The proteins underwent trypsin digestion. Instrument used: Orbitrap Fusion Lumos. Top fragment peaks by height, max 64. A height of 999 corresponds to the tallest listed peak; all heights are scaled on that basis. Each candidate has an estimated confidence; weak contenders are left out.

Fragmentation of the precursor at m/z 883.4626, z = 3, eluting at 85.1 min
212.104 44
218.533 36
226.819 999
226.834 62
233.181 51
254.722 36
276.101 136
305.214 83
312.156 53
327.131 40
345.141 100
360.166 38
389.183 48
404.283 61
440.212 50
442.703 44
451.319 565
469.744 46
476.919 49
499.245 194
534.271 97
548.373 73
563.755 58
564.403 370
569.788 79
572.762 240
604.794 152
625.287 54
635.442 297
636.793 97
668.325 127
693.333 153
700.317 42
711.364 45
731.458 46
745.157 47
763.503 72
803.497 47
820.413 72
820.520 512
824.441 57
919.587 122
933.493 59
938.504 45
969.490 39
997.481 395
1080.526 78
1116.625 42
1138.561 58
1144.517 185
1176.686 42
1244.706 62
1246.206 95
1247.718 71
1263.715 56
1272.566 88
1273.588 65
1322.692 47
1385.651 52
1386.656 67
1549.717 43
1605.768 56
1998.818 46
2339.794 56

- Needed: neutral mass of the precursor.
  2647.366 Da, which is the difference m/z − 1.00728 multiplied by 3.

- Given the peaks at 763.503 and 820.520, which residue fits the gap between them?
  For a gap of 57.017, the match is glycine (G), with residue mass 57.021.

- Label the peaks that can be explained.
  y1 +K(tmtpro) = 451.32, y2 +L = 564.40, y3 +A = 635.44, y4 +Q = 763.50, y5 +G = 820.52, y6 +V = 919.59, y8 +EQ = 1176.69, y9 +S = 1263.72, b3 +(tmtpro)-M(ox)TD = 668.33, b6 +SEL = 997.48, b7 +M(ox) = 1144.52, b8 +Q = 1272.57, b9 +L = 1385.65, y5-17 = 803.50, y14-18^2 = 938.50, a6 = 969.49, internal-M(ox)Q = 276.10, internal-SEQ-18 = 327.13, internal-SEQ = 345.14, internal-LM(ox)Q = 389.18, whole tag = 305.21, b9+i = 1386.66

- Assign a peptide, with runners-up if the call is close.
  (tmtpro)-M(ox)TDSELM(ox)QLSEQVGQALK(tmtpro)
Probability: 99%

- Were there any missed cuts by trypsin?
  No, none.

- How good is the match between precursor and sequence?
  The error is -1.3 ppm relative to the theoretical m/z of 883.4637.

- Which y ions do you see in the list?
  y1, y2, y3, y4, y5, y6, y8 and y9.